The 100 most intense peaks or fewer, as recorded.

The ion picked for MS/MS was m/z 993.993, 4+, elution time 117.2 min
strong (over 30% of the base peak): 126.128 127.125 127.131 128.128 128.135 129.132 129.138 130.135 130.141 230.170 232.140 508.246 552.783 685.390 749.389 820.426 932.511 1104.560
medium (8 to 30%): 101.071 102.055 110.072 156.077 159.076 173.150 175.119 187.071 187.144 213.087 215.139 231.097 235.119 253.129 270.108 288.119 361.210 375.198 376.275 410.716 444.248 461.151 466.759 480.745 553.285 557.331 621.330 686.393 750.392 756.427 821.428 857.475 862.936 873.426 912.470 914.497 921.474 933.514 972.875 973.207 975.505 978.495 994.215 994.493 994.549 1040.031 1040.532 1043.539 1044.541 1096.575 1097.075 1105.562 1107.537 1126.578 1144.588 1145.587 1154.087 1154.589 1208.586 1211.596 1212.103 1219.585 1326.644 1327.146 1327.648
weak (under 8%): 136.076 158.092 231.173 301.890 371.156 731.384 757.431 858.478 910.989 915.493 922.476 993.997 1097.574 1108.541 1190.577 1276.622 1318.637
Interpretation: [+229.1629]-MM[+15.9949]LQATGETITEDDIEELMK[+229.1629]DGDK[+229.1629]NNDGR, highly likely
Molecular formula: C155[13C]12H277N40[15N]3O61S3
Calculated monoisotopic mass: 3971.9371 Da
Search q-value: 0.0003
From protein: Troponin C, slow skeletal and cardiac muscles (Tnnc1, P19123)
Protein's organism: Mus musculus
Neutral mass: 3971.943 Da
Stretches of unproven order: T11-E12, L18-K20, G22-D23, K24-D27
Assignments:
175.119 → y1
232.140 → y2
932.511 → y6
466.759 → y6²⁺
1104.560 → y8
552.783 → y8²⁺
1219.585 → y9
910.989 → y12²⁺
975.505 → y13²⁺
1040.031 → y14²⁺
1096.575 → y15²⁺
731.384 → y15³⁺
1154.087 → y16²⁺
1211.596 → y17²⁺
1326.644 → y19²⁺
361.210 → b1
508.246 → b2
621.330 → b3
749.389 → b4
820.426 → b5
921.474 → b6
978.495 → b7
1107.537 → b8
1208.586 → b9
158.092 → y1-NH3
914.497 → y6-H2O
444.248 → b2-CH4SO
557.331 → b3-CH4SO
685.390 → b4-CH4SO
756.427 → b5-CH4SO
857.475 → b6-CH4SO
1043.539 → b8-CH4SO
1144.588 → b9-CH4SO
1190.577 → b9-H2O
993.997 → prec⁴⁺
159.076 → internal TG
187.071 → internal GE
187.144 → internal TI-CO
213.087 → internal ET-H2O
215.139 → internal TI
231.097 → internal ET
270.108 → internal TGE-H2O
288.119 → internal TGE
461.151 → internal TEDD
101.071 → immonium Q
102.055 → immonium E
230.170 → cleaved tag
126.128 → reporter
127.125 → reporter
127.131 → reporter
128.128 → reporter
128.135 → reporter
129.132 → reporter
129.138 → reporter
130.135 → reporter
130.141 → reporter
231.173 → cleaved tag iso1
553.285 → y8²⁺ iso1
686.393 → b4-CH4SO iso1
750.392 → b4 iso1
757.431 → b5-CH4SO iso1
821.428 → b5 iso1
858.478 → b6-CH4SO iso1
915.493 → y6-H2O iso1
922.476 → b6 iso1
933.514 → y6 iso1
1040.532 → y14²⁺ iso1
1044.541 → b8-CH4SO iso1
1097.075 → y15²⁺ iso1
1097.574 → y15²⁺ iso2
1105.562 → y8 iso1
1108.541 → b8 iso1
1145.587 → b9-CH4SO iso1
1154.589 → y16²⁺ iso1
1212.103 → y17²⁺ iso1
1327.146 → y19²⁺ iso1
1327.648 → y19²⁺ iso2

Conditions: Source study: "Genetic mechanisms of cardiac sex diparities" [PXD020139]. Sampled organism(s): Mus musculus. The sample: material: heart; mixed conditions: sexes and strains or genotypes in one TMT set; fraction: 3. Digested with trypsin. The mass spectrometer used was Q Exactive HF, with HCD as the fragmentation method.